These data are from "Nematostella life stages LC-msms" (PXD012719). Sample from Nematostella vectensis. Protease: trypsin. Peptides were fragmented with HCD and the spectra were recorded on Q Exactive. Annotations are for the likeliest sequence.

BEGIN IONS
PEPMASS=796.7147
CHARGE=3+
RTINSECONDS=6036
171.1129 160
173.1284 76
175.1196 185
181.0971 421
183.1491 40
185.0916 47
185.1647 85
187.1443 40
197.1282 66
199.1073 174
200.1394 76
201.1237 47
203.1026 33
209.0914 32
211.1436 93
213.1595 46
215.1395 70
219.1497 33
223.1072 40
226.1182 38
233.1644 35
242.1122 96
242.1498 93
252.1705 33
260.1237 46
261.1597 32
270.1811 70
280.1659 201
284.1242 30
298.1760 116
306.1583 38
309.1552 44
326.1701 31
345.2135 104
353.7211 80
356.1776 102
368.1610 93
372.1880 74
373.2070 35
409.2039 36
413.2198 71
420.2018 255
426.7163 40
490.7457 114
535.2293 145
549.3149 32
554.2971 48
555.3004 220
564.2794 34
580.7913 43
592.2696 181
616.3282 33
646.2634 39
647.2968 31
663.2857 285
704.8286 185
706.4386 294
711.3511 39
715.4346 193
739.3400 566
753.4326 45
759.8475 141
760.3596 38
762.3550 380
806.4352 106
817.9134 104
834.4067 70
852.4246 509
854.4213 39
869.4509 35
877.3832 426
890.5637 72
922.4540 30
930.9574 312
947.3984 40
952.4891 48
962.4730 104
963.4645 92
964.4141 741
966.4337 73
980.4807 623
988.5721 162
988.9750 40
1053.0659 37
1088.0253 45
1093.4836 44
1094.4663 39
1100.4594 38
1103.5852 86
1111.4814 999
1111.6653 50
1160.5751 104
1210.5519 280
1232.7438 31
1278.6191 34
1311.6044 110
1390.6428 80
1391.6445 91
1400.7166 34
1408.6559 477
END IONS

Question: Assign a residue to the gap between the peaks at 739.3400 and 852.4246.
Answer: A difference of 113.0846 is observed; it matches leucine or isoleucine (L/I), residue mass 113.0841.

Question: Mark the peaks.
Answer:
* 175.1196 = y1
* 306.1583 = y2
* 420.2018 = y3
* 535.2293 = y4
* 663.2857 = y5
* 762.3550 = y6
* 877.3832 = y7
* 964.4141 = y8
* 1111.4814 = y9
* 1210.5519 = y10
* 1311.6044 = y11
* 1408.6559 = y12
* 704.8286 = y12++
* 372.1880 = b4
* 592.2696 = b6
* 739.3400 = b7
* 852.4246 = b8
* 426.7163 = b8++
* 980.4807 = b9
* 490.7457 = b9++
* 646.2634 = y5-NH3
* 1094.4663 = y9-NH3
* 647.2968 = y11-H2O++
* 1390.6428 = y12-H2O
* 759.8475 = y13-H2O++
* 834.4067 = b8-H2O
* 962.4730 = b9-H2O
* 963.4645 = b9-NH3
* 1160.5751 = b11-H2O
* 580.7913 = b11-H2O++
* 854.4213 = b16-H2O++
* 564.2794 = a6
* 952.4891 = a9
* 171.1129 = int. PT-CO
* 173.1284 = int. TV-CO
* 181.0971 = int. PT-H2O
* 199.1073 = int. PT
* 201.1237 = int. TV
* 226.1182 = int. QP
* 233.1644 = int. FI-CO
* 242.1498 = int. IQ
* 261.1597 = int. FI
* 280.1659 = int. PTV-H2O
* 298.1760 = int. PTV
* 368.1610 = int. GYF
* 1391.6445 = y12-H2O isotope

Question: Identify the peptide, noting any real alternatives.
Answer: AGDKGYFIQPTVFSDVQDNMR (confidence 99%)

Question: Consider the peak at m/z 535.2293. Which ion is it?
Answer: The ion y4 accounts for m/z 535.2293: the last 4 residues (DNMR), charge 1+.